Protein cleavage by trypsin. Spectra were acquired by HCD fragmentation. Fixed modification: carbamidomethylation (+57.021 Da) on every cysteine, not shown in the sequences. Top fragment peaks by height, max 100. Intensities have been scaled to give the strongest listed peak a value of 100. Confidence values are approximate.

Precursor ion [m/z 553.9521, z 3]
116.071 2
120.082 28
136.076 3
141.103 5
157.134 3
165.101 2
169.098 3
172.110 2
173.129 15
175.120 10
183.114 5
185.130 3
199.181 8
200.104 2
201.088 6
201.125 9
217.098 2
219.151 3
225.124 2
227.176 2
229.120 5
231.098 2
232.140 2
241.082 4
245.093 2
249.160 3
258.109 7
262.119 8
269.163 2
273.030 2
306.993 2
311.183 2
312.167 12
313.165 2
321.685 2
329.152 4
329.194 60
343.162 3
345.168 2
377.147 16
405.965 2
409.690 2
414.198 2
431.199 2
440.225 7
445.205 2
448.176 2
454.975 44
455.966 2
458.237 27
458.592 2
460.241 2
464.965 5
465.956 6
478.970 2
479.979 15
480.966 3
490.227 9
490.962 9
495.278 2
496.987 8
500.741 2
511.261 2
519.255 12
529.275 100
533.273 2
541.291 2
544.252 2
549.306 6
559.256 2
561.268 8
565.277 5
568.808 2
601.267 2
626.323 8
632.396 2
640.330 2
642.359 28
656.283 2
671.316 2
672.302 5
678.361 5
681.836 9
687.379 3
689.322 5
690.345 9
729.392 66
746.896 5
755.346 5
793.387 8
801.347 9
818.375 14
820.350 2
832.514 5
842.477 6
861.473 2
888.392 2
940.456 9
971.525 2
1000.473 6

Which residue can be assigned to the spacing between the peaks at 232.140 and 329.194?
Taking the difference yields 97.054, in agreement with proline (P), residue mass 97.053.

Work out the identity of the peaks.
120.082 (imm F), 157.134 (internal LA-CO), 165.101 (y3++), 172.110 (internal AQ-CO), 173.129 (internal LS-CO), 175.120 (y1), 183.114 (internal LS-H2O), 185.130 (internal LA), 200.104 (internal AQ), 201.088 (internal AE), 201.125 (internal LS), 229.120 (internal DL), 232.140 (y2), 245.093 (b2-NH3), 258.109 (internal QE), 262.119 (b2), 311.183 (y3-H2O), 312.167 (y3-NH3), 321.685 (y6++), 329.194 (y3), 343.162 (internal NDL), 377.147 (b3), 414.198 (internal NDLA), 440.225 (y4-H2O), 458.237 (y4), 490.227 (b4), 511.261 (y5-H2O), 529.275 (y5), 533.273 (a5), 541.291 (y10-H2O++), 561.268 (b5), 642.359 (y6), 671.316 (b6-H2O), 672.302 (b6-NH3), 689.322 (b6), 729.392 (y7), 801.347 (b7-NH3), 818.375 (b7), 842.477 (y8), 971.525 (y9), 1000.473 (b9-H2O)

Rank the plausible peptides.
1. FNDLAQELSIAEPGR, secure

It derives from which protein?
Protein cramped-like (CRAMP1, Q96RY5), residues 1236 to 1250.

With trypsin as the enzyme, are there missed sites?
None present.